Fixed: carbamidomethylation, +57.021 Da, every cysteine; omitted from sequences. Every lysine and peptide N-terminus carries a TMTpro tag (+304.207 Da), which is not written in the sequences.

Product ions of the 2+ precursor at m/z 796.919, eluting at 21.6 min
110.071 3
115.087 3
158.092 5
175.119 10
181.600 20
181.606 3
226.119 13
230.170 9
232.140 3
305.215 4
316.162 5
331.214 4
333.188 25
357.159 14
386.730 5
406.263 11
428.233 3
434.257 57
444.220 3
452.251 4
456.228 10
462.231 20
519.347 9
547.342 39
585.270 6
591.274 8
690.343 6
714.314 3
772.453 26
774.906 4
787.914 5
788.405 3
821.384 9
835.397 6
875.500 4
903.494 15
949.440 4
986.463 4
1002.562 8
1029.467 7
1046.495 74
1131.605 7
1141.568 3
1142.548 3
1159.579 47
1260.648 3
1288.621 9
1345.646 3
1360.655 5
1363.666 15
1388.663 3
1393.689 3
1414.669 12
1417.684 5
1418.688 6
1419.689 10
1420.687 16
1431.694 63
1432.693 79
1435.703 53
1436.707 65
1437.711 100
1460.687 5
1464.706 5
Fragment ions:
y1-17: 158.092
y1: 175.119
int(PQ): 226.119
y2: 232.140
intact tag: 305.215
y3-17: 316.162
y3: 333.188
int(PQM): 357.159
a1: 406.263
b1: 434.257
y4-18: 444.220
int(PQMV): 456.228
y4: 462.231
a2: 519.347
b2: 547.342
int(PQMVE): 585.270
y5: 591.274
y6: 690.343
int(PQMVEE): 714.314
b4: 772.453
precursor-18^2: 787.914
precursor-17^2: 788.405
y7: 821.384
a5: 875.500
b5: 903.494
y8: 949.440
b6: 1002.562
y9-17: 1029.467
y9: 1046.495
b7: 1131.605
y10-18: 1141.568
y10-17: 1142.548
y10: 1159.579
b8: 1260.648
Possible identities: {"ELPQMVEETGR": "99%"}
PTMs: only the fixed ones
Molecular formula: C61[13C]7H114N16[15N]2O23S
Monoisotopic mass: 1591.8200 Da
Source protein: ATP-dependent DNA helicase DDX11 (Ddx11, Q6AXC6)
Residues: 678-688
Protein's organism: Mus musculus
Stretches of unproven order: none

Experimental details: Organism: Mus musculus. The sample: multiplex: pooled TMTpro-16plex channels of mixed experimental conditions. Protease used: trypsin. The peptide ions were fragmented by HCD; the mass spectrometer was Orbitrap Eclipse.